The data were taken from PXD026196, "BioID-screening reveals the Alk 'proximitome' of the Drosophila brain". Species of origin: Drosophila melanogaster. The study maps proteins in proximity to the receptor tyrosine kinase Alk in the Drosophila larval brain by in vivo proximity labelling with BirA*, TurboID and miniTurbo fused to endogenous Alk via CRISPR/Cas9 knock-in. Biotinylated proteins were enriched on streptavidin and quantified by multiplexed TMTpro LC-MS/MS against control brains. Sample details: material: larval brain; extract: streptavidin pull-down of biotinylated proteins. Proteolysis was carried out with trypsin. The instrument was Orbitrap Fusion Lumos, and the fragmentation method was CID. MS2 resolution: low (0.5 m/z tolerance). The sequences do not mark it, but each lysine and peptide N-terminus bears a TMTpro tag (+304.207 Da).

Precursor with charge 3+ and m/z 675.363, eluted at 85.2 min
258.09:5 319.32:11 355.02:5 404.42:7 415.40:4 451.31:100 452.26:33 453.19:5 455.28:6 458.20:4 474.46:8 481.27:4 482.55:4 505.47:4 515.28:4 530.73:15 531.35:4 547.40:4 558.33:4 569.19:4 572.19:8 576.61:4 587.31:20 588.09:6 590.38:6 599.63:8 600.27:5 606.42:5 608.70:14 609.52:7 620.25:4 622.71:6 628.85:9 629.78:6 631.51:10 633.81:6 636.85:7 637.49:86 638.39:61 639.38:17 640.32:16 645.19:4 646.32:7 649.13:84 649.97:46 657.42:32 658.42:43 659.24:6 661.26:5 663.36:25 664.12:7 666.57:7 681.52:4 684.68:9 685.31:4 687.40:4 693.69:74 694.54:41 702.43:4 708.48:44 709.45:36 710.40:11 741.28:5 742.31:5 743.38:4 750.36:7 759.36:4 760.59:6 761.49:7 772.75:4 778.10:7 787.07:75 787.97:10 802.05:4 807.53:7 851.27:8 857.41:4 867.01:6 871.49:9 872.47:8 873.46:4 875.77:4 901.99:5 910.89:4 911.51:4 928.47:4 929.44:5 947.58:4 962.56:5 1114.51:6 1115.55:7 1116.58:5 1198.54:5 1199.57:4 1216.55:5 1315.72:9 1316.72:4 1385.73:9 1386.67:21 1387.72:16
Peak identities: 606.42 -> y6 | 663.36 -> y7 | 750.36 -> y8 | 851.27 -> y9 | 761.49 -> b4 | 947.58 -> b5 | 587.31 -> b7^2+ | 515.28 -> b2-17 | 628.85 -> b8-18^2+
ID: INTQWLLTSGTTEANA
Confidence in the match: 90%
Formula: C82[13C]7H143N21[15N]2O30 | Theoretical neutral mass: 2023.0547 Da | Explained intensity: 7% | Species: Streptomyces avidinii | Specificity: one end was not made by the enzyme | Order not shown by the fragments: I1-Q4, T11-A16